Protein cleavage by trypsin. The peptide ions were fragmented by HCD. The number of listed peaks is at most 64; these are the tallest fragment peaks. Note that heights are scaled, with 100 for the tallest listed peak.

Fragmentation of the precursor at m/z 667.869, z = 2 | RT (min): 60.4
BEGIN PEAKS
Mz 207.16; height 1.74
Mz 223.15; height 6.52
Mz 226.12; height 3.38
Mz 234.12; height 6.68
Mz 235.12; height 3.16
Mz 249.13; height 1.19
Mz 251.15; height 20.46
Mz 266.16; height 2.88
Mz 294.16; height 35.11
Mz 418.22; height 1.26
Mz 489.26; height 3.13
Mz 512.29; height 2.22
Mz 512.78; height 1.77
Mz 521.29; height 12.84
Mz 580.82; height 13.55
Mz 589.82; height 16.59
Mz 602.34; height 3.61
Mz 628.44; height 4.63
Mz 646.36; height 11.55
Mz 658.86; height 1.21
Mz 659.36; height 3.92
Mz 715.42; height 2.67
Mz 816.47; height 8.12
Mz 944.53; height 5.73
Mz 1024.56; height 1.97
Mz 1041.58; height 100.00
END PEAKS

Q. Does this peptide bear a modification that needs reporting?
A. Yes, namely carbamylation on the N-terminus.

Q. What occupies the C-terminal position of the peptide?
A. R (arginine).

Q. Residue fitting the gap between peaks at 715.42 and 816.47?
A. The distance between the peaks is 101.05, which fits the residue mass of threonine (T), 101.05.

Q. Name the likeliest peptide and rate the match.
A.
1. [Carbamyl]-IHPQTIIAGWR [0.99]

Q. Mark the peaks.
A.
internal-PQ	226.12
internal-HP	235.12
a2	266.16
b2	294.16
y3	418.22
y4	489.26
y9-H2O^2	512.29
y9-NH3^2	512.78
y9^2	521.29
b10^2	580.82
y10^2	589.82
y5	602.34
prec-H2O^2	658.86
prec-NH3^2	659.36
y6	715.42
y7	816.47
y8	944.53
y9-NH3	1024.56
y9	1041.58